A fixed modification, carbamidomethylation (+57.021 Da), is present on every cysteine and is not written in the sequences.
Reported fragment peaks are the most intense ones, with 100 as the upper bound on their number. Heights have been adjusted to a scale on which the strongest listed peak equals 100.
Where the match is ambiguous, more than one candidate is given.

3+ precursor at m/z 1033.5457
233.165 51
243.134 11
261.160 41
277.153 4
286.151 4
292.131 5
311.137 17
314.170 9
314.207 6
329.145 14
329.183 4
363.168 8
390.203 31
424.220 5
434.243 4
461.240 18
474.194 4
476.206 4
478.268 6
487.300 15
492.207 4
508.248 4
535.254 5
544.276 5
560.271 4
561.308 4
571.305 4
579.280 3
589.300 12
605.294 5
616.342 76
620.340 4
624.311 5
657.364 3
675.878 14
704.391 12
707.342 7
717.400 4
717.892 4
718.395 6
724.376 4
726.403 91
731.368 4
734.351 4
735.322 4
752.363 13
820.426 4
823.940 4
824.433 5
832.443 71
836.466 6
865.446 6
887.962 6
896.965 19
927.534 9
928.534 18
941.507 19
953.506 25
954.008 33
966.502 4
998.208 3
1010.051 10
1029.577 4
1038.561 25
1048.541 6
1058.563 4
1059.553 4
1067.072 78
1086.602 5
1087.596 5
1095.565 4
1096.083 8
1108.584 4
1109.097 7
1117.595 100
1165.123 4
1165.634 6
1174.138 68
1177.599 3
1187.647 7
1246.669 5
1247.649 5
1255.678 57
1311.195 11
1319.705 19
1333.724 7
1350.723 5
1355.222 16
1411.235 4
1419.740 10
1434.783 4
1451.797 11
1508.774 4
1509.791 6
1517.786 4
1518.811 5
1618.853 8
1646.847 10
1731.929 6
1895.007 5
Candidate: FLEAQYLTGGLIEPDTPGRVPLDEALQR, probability 0.99
PTMs: none | Elemental formula: C139H220N36O44 | Calculated mass: 3097.6084 Da | Intensity explained: 82% | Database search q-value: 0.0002 | Measured neutral mass: 3097.615 Da
Labelled peaks:
487.300 → y4
616.342 → y5
731.368 → y6
941.507 → y8
675.878 → y12^2
1451.797 → y13
726.403 → y13^2
832.443 → y15^2
896.965 → y16^2
953.506 → y17^2
1010.051 → y18^2
1038.561 → y19^2
1067.072 → y20^2
1117.595 → y21^2
1174.138 → y22^2
1255.678 → y23^2
1319.705 → y24^2
1355.222 → y25^2
1419.740 → y26^2
261.160 → b2
390.203 → b3
461.240 → b4
589.300 → b5
752.363 → b6
865.446 → b7
966.502 → b8
286.151 → y2-NH3
1333.724 → y12-NH3
1434.783 → y13-NH3
717.400 → y13-H2O^2
717.892 → y13-NH3^2
1646.847 → y15-NH3
887.962 → y16-H2O^2
1058.563 → y20-NH3^2
1108.584 → y21-H2O^2
1165.123 → y22-H2O^2
1246.669 → y23-H2O^2
1311.195 → y24-NH3^2
1411.235 → y26-NH3^2
734.351 → b6-H2O
233.165 → a2
561.308 → a5
243.134 → internal LE
277.153 → internal YL
292.131 → internal QY
311.137 → internal EAQ-H2O
314.170 → internal LEA
329.145 → internal EAQ
329.183 → internal LTGG
363.168 → internal AQY
492.207 → internal EAQY
624.311 → internal PDTPGR
718.395 → y13-NH3^2 isotope
954.008 → y17^2 isotope
1165.634 → y22-H2O^2 isotope
Probably co-isolated: SLILEGTYTGTPPISVTWK (2+, m/z 1032.06): b3 314.207, y3 434.243, y5 620.340, y8 927.534

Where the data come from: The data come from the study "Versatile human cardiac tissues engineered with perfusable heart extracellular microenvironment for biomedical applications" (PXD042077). Species: Sus scrofa domesticus. Experimental condition: material: decellularized heart extracellular matrix hydrogel. The proteins had been digested by trypsin. Mass spectrometer Q Exactive HF, fragmentation HCD.